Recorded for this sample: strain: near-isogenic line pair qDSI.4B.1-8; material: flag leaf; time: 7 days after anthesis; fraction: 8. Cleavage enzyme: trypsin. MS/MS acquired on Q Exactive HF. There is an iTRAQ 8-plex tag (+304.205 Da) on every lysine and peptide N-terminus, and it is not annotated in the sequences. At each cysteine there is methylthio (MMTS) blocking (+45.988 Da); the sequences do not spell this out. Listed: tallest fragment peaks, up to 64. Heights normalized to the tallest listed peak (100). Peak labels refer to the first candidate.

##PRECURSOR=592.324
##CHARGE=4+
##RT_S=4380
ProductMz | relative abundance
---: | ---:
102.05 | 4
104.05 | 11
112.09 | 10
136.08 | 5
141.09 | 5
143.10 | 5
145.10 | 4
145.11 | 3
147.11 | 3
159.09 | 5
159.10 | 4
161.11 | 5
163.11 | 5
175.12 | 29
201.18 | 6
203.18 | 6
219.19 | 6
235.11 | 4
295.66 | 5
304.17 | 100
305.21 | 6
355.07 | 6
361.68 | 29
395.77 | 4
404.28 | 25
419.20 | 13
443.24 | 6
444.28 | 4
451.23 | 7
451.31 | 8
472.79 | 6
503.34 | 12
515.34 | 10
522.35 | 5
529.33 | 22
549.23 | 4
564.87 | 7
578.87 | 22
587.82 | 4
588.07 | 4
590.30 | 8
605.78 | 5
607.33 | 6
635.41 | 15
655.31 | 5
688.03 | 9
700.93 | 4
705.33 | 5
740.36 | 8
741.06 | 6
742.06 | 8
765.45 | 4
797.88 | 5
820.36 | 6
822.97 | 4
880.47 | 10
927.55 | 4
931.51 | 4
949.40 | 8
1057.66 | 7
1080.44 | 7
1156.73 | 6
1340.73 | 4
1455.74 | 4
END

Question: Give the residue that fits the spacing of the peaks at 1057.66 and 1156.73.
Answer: Observed 99.07, residue mass 99.07, matched to valine (V).

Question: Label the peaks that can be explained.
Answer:
175.12 → y1+
607.33 → y4+
304.17 → y4++
361.68 → y5++
419.20 → y6++
549.23 → y8++
605.78 → y9++
655.31 → y10++
740.36 → y12++
797.88 → y13++
404.28 → b1+
503.34 → b2+
444.28 → b5++
472.79 → b6++
1057.66 → b7+
529.33 → b7++
1156.73 → b8+
578.87 → b8++
635.41 → b9++
700.93 → b10++
765.45 → b11++
822.97 → b12++
880.47 → b13++
443.24 → y3-NH3+
590.30 → y4-NH3+
295.66 → y4-NH3++
705.33 → y5-NH3+
820.36 → y6-NH3+
949.40 → y7-NH3+
1080.44 → y8-NH3+
927.55 → b6-NH3+
587.82 → precursor-H2O++++
588.07 → precursor-NH3++++
102.05 → imm E
104.05 → imm M
112.09 → imm R-NH3
305.21 → intact tag

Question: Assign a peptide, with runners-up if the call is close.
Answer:
#1 VVLRDGLVLMEDDFRER | 99%

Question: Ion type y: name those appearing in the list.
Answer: y1, y4, y5, y6, y8, y9, y10, y12 and y13.

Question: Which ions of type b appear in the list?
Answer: b1, b2, b5, b6, b7, b8, b9, b10, b11, b12 and b13.

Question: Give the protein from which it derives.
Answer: UDP-glucuronate decarboxylase (LOC123097883, W5DZS4), residues 323 to 339; the same sequence is also encoded elsewhere (other genes: 1).